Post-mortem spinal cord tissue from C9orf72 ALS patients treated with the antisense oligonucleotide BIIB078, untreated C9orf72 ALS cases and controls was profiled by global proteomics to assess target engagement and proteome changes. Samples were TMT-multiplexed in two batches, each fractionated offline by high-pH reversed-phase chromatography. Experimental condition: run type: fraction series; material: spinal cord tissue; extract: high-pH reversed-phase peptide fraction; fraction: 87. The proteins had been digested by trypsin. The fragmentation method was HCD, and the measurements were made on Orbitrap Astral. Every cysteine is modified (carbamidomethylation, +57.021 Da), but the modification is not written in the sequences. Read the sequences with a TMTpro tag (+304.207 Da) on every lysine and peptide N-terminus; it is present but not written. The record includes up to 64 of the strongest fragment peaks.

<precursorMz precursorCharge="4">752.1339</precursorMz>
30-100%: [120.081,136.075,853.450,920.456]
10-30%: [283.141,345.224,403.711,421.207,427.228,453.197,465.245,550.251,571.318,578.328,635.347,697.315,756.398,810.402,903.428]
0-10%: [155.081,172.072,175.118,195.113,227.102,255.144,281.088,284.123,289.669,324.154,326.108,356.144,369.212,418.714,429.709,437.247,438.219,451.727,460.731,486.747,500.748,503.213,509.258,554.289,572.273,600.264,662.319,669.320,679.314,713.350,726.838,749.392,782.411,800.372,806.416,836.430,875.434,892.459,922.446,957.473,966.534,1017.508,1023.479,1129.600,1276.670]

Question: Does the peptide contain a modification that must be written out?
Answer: Nope.

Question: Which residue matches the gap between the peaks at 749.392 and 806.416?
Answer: The gap comes to 57.024. The residue that fits is glycine (G), residue mass 57.021.

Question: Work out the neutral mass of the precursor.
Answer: 3004.506 Da; that is (m/z − 1.00728) times 4.

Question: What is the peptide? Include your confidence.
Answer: CLGNGNPPPEEFLFYLPGQPEGIR
Match confidence: secure, 99%
Alternative assignments: n/a

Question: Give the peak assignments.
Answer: {"853.45": "y8", "920.46": "b6", "120.08": "imm. F", "136.08": "imm. Y", "550.25": "int. PPPEE", "571.32": "y5", "465.25": "b1", "427.23": "y8^2", "283.14": "int. PGQ", "578.33": "b2", "903.43": "b6-NH3", "756.40": "y7", "697.32": "int. PPPEEF", "345.22": "y3", "421.21": "int. PPPE", "635.35": "b3", "453.20": "int. PPEE", "966.53": "y9", "892.46": "a6", "806.42": "b5", "175.12": "y1", "749.39": "b4", "1129.60": "y10", "554.29": "y5-NH3", "227.10": "int. PE", "1276.67": "y11", "284.12": "int. PEG", "356.14": "int. PEE", "1017.51": "b7", "713.35": "int. PPEEFL", "324.15": "int. PPE", "600.26": "int. PPEEF", "155.08": "int. PG", "418.71": "y8-NH3^2", "172.07": "int. GN", "836.43": "y8-NH3", "503.21": "int. PEEF", "195.11": "int. PP", "437.25": "a1"}